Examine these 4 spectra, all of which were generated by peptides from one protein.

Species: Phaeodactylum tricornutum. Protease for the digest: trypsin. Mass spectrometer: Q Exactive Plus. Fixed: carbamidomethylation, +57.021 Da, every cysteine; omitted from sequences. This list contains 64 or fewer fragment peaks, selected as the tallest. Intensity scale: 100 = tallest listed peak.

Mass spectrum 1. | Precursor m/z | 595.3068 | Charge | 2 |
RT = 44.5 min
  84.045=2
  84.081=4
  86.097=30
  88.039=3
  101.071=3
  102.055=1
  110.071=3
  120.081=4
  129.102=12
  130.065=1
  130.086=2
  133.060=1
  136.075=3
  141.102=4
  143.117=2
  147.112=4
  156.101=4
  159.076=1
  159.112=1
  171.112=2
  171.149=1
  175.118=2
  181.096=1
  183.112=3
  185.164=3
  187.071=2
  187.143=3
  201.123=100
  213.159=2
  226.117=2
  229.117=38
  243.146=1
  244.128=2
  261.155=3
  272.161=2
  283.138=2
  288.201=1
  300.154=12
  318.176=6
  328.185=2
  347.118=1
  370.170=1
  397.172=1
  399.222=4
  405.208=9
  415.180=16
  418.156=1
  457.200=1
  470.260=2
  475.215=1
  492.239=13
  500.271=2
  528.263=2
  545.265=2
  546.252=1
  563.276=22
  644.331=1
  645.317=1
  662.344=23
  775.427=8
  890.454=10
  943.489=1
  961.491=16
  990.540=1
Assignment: DIADIVASSGNK - almost certain
Labelled peaks: a2 201.123, b2 229.117, L/I immonium 86.097, y7 662.344, y6 563.276, y10 961.491, b4 415.180, y5 492.239, b3 300.154, y1-H2O 129.102, y9 890.454, y4 405.208, y8 775.427, y3 318.176, K-NH3 immonium 84.081, int(ADIV) 399.222, y1 147.112, y2 261.155, int(IV-CO) 185.164, a1 88.039, int(DIV) 328.185, b5 528.263, int(VA-CO) 143.117, y2-NH3 244.128, y1-NH3 130.086, int(IV) 213.159, int(AD) 187.071, y6-H2O 545.265, a3 272.161, int(VA) 171.112, a5 500.271, y6-NH3 546.252, y7-NH3 645.317, y7-H2O 644.331, b4-H2O 397.172, int(AS) 159.076, y5-NH3 475.215, y2-H2O 243.146, y10-H2O 943.489

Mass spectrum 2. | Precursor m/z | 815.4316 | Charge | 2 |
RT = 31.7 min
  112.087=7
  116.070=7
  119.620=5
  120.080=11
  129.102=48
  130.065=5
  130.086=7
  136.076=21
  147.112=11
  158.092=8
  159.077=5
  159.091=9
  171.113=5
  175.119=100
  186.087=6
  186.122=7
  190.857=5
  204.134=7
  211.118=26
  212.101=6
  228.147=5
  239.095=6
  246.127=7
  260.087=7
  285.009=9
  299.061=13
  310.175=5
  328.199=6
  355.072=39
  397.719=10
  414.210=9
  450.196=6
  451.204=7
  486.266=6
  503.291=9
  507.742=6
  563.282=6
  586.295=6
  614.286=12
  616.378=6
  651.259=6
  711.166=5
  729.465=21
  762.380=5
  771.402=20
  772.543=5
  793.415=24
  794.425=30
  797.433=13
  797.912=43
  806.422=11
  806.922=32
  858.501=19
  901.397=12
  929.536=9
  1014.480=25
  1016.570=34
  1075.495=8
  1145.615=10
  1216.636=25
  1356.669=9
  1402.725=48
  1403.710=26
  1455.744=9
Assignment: ARGEAESAELIGTAVR - almost certain
Labelled peaks: y1 175.119, y14 1402.725, y10 1016.570, precursor-NH3^2+ 806.922, b2-NH3 211.118, y12 1216.636, b10 1014.480, y7 729.465, y15-NH3^2+ 771.402, y8 858.501, b9 901.397, b6 614.286, precursor-H2O^2+ 806.422, y11 1145.615, b4 414.210, b14 1356.669, b15 1455.744, y9 929.536, y5 503.291, y1-NH3 158.092, b9^2+ 451.204, R-NH3 immonium 112.087, a6 586.295, y6 616.378, y5-NH3 486.266, b10^2+ 507.742, y3-NH3 328.199, int(IG) 171.113, b2 228.147, int(SA) 159.077

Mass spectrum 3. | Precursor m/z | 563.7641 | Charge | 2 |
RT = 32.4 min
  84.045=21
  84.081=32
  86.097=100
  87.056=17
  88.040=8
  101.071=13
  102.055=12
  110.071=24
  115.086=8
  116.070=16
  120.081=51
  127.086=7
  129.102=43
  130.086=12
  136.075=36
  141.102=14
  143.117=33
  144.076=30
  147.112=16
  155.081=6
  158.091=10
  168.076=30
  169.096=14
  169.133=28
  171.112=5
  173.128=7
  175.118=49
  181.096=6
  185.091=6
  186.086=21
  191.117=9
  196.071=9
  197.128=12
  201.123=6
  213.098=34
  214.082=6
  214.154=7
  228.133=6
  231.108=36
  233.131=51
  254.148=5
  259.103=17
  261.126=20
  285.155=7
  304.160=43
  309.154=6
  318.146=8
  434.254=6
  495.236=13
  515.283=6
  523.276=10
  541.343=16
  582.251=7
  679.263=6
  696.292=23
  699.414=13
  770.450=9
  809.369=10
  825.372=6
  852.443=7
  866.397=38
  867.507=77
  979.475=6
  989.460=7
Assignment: M[Oxidation]LGINYDER - almost certain
Labelled peaks: L/I immonium 86.097, a2 233.131, y1 175.118, y2 304.160, y7 866.397, Y immonium 136.075, y5 696.292, E-H2O immonium 84.045, b2 261.126, N immonium 87.056, E immonium 102.055, b2-CH4SO 197.128, y6 809.369, y1-NH3 158.091, D immonium 88.040, b3 318.146, y4 582.251, int(GIN) 285.155, y5-NH3 679.263, y8 979.475, b3-CH4SO 254.148

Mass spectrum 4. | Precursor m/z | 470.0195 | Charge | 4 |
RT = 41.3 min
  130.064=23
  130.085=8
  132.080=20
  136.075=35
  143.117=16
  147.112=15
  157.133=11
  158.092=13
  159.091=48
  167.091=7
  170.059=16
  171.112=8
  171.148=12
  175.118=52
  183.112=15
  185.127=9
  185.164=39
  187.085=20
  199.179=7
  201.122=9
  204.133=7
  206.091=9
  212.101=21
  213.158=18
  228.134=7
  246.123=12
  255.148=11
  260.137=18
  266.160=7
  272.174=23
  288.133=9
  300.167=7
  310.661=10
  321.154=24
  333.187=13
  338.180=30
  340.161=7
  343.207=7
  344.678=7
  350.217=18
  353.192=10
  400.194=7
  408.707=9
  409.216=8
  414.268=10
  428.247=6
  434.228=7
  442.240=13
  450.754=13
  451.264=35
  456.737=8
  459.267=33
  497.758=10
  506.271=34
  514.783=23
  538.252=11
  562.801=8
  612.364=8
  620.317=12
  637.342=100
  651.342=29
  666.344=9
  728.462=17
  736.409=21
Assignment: VLHKPNPNQLVWIYR - almost certain
Labelled peaks: y4 637.342, y1 175.118, W immonium 159.091, a2 185.164, Y immonium 136.075, y3 451.264, b9-NH3^2+ 506.271, y2 338.180, y2-NH3 321.154, b9^2+ 514.783, int(WI-CO) 272.174, int(PN) 212.101, y5 736.409, b2 213.158, b3 350.217, y1-NH3 158.092, b8-NH3^2+ 442.240, b8^2+ 450.754, y4-NH3 620.317, y4-NH3^2+ 310.661, int(HK) 266.160, int(PNQ) 340.161, int(WI) 300.167

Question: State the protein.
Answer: Prohibitin (PHATRDRAFT_12799, B7G0J8).

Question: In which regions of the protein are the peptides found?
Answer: VLHKPNPNQLVWIYR (70-84), MLGINYDER (85-93), ARGEAESAELIGTAVR (190-205), DIADIVASSGNK (221-232).

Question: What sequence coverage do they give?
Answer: They account for 52 of the protein's 244 residues (21%).